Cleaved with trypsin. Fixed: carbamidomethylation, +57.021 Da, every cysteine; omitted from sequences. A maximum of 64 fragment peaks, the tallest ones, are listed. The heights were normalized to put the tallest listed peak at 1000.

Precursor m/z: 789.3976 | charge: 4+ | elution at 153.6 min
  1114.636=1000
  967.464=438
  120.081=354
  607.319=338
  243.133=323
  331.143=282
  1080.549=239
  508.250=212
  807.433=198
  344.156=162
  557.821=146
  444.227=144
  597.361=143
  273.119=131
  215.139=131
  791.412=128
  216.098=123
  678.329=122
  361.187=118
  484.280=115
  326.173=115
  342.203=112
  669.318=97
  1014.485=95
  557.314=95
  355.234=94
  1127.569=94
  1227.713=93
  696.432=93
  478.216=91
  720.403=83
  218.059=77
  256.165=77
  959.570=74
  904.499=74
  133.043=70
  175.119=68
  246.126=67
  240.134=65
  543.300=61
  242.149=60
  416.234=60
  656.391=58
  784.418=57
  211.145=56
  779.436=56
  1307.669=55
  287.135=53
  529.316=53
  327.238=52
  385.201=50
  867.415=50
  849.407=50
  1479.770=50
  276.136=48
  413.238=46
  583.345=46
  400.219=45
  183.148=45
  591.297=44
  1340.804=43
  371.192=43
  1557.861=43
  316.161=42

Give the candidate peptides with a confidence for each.
SQGAPLDPTFLFQCITANIICSIVFGER - 99%

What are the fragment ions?
mz,ion
175.119,y1
508.250,y4
607.319,y5
720.403,y6
807.433,y7
967.464,y8
1080.549,y9
1307.669,y11
1479.770,y13
216.098,b2
273.119,b3
344.156,b4
669.318,b7
867.415,b9
1014.485,b10
1127.569,b11
287.135,y2-NH3
849.407,b9-H2O
316.161,a4
400.219,internal-ITAN
120.081,F immonium
133.043,C(cam) immonium
Likely co-fragmented peptide: LEVAALVLGCLIPLILSIGHQH, 3+, precursor 789.46. Ions: b2 243.133, b3 342.203, b4 413.238, y4 478.216, y5 591.297, b6 597.361, y6 678.329, b7 696.432, y7 791.412, y8 904.499, y10 1114.636, y11 1227.713, y12 1340.804, y14 1557.861